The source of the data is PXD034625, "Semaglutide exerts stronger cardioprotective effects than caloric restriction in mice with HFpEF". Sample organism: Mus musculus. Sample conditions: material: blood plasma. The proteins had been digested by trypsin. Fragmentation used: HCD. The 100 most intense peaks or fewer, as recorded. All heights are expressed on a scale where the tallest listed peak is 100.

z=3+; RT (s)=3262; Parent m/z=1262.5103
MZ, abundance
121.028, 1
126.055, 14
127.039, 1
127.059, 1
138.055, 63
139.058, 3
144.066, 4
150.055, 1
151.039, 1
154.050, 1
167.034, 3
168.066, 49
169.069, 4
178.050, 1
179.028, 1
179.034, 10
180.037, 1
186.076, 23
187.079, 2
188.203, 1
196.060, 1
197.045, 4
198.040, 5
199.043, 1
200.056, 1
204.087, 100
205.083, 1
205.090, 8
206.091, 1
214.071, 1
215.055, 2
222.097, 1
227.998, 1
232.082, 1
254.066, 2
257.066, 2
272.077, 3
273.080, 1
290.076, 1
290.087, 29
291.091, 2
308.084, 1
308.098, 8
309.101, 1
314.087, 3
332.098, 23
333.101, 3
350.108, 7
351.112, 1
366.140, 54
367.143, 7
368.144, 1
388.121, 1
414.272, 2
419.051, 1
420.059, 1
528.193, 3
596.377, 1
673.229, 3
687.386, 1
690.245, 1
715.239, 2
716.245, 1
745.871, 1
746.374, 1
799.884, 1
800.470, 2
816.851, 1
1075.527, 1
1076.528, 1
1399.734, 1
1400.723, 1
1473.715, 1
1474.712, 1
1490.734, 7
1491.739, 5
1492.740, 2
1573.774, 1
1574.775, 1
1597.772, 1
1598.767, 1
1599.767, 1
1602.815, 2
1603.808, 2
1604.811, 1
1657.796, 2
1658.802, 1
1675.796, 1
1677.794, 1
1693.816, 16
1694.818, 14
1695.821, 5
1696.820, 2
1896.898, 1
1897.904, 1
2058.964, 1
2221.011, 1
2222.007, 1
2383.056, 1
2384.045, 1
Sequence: N(+2294.80)STLC(+57.02)DLC(+57.02)IGPLK
Certainty: 0.90
Lower-ranked matches: -
Mods: an N-glycan of composition HexNAc5Hex6NeuGc1 on N1, carbamidomethylation on C5 and carbamidomethylation on C8 | Formula: C149H249N23O85S2 | Matched intensity: 76% | Neutral mass: 3784.509 Da
Assigned peaks:
| m/z | ion |
|---|---|
| 414.272 | y4 |
| 687.386 | y6 |
| 800.470 | y7 |
| 1075.527 | y9 |
| 138.055 | ox HexNAc fragment |
| 144.066 | ox HexNAc fragment |
| 168.066 | ox HexNAc-2H2O |
| 186.076 | ox HexNAc-H2O |
| 204.087 | ox HexNAc |
| 290.087 | ox NeuGc-H2O |
| 308.098 | ox NeuGc |
| 366.140 | ox HexHexNAc |
| 528.193 | ox Hex2HexNAc |
| 1490.734 | Y0 |
| 1693.816 | Y1 |
| 2221.011 | Y4 |
| 139.058 | ox HexNAc fragment M+1 |
| 169.069 | ox HexNAc-2H2O M+1 |
| 187.079 | ox HexNAc-H2O M+1 |
| 205.090 | ox HexNAc M+1 |
| 206.091 | ox HexNAc M+2 |
| 291.091 | ox NeuGc-H2O M+1 |
| 309.101 | ox NeuGc M+1 |
| 367.143 | ox HexHexNAc M+1 |
| 368.144 | ox HexHexNAc M+2 |
| 1076.528 | y9 M+1 |
| 1491.739 | Y0 M+1 |
| 1492.740 | Y0 M+2 |
| 1694.818 | Y1 M+1 |
| 1695.821 | Y1 M+2 |
| 1696.820 | Y1 M+3 |
| 2222.007 | Y4 M+1 |